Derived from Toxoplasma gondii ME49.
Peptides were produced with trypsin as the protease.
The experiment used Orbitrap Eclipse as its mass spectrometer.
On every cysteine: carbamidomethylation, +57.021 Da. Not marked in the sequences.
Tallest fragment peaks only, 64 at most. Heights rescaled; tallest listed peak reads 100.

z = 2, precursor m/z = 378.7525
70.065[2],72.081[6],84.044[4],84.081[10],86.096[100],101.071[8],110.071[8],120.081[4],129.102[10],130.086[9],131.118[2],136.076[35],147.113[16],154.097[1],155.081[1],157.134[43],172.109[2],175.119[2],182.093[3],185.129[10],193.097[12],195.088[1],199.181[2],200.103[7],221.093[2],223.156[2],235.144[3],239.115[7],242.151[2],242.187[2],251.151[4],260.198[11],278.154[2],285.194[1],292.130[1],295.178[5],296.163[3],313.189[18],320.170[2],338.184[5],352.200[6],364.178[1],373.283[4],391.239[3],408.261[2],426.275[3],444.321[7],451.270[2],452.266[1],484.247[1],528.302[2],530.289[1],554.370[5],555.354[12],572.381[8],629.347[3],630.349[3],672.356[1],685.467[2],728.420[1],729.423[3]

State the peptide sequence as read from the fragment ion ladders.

Precursor m/z 378.7525, charge 2+, neutral mass 755.490 Da.

y-ion series, C-terminus onward, starting at 19.018 (water plus a proton):
y1 147.113: +128.095 = K
y2 260.198: +113.085 = L/I
y3 373.283: +113.085 = L/I
y4 444.321: +71.038 = A
y5 572.381: +128.060 = Q
y6 685.467: +113.086 = L/I
MH+ - last y ion: 71.03 = A

Stepping through the b ions from the N-terminus, beginning from a proton (1.007):
b2 185.129: +184.122 = a gap that may be A + L/I (this step gives no order)
b3 313.189: +128.060 = Q

The matching sequence is ALQALLK, which has a calculated mass of 755.491 Da. Telling L from I takes more than these masses.

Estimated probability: 0.99
Fragment matches: 147.113 [y1], 260.198 [y2], 373.283 [y3], 444.321 [y4], 572.381 [y5], 685.467 [y6], 185.129 [b2], 313.189 [b3], 129.102 [y1-H2O], 130.086 [y1-NH3], 242.187 [y2-H2O], 555.354 [y5-NH3], 295.178 [b3-H2O], 296.163 [b3-NH3], 157.134 [a2], 285.194 [a3], 172.109 [internal QA-CO], 200.103 [internal QA], 242.151 [internal LQ], 426.275 [internal LQAL], 84.044 [immonium Q-NH3], 84.081 [immonium K-NH3], 86.096 [immonium L/I], 101.071 [immonium Q]